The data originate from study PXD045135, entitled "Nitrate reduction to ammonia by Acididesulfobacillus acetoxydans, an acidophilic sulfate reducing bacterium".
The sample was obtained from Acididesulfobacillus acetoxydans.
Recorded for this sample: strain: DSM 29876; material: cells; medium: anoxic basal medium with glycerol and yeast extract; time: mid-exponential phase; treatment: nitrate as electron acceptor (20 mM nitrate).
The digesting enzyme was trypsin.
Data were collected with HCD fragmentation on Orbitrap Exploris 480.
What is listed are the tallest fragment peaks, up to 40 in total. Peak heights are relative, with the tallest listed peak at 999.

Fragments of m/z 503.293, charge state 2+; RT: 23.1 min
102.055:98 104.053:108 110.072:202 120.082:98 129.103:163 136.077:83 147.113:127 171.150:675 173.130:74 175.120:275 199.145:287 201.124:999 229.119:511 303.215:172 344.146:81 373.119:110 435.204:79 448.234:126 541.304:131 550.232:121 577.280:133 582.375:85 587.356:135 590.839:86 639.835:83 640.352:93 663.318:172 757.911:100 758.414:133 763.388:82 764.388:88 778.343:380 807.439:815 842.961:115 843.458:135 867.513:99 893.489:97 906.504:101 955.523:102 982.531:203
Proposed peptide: VVGYGEILR (0.99)
Molecular formula: C46H76N12O13
Calculated monoisotopic mass: 1004.5655 Da
Bond coverage: 4 of 8
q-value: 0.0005
Organism: Acididesulfobacillus acetoxydans
Measured neutral mass: 1004.571 Da
Fragment ions:
175.120	y1
587.356	y5
807.439	y7
906.504	y8
199.145	b2
171.150	a2
102.055	E immonium
136.077	Y immonium